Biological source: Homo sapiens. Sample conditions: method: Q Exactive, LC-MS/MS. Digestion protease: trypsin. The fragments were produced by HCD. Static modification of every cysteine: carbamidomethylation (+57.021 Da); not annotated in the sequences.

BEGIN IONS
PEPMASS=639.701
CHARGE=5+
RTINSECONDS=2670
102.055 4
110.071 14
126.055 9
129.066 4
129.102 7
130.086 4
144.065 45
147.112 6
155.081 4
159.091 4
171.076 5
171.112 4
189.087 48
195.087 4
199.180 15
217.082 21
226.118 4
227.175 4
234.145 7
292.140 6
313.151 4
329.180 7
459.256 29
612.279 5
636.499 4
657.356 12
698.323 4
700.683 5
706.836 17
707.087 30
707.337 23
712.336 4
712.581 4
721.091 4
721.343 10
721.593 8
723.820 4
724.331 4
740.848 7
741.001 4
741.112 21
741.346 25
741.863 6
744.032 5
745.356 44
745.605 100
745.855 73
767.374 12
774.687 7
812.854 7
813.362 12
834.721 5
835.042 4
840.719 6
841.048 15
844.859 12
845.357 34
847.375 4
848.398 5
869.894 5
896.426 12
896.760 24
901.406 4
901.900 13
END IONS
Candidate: DTPGHGSGWAETPRTDRGGDSIGETPTPGASK
Probability: 90%
Molecular formula: C132H204N42O51; Monoisotopic mass: 3193.4661 Da; Intensity explained: 27%; Backbone bonds with an ion: 8 of 31; From protein: Splicing factor 3B subunit 1 (SF3B1, O75533); Protein positions: 302-333; Protein's organism: Homo sapiens; Measured neutral mass: 3193.469 Da
Assignments:
  102.055 immonium E
  110.071 immonium H
  129.102 y1-H2O
  130.086 y1-NH3
  147.112 y1
  159.091 immonium W
  189.087 a2
  217.082 b2
  226.118 int PGA
  234.145 y2
  292.140 int PGH
  313.151 int PGAS
  329.180 y7²⁺
  459.256 y5
  657.356 y7
  700.683 y21³⁺
  767.374 y23³⁺
  896.426 y27³⁺
  896.760 y27³⁺ iso1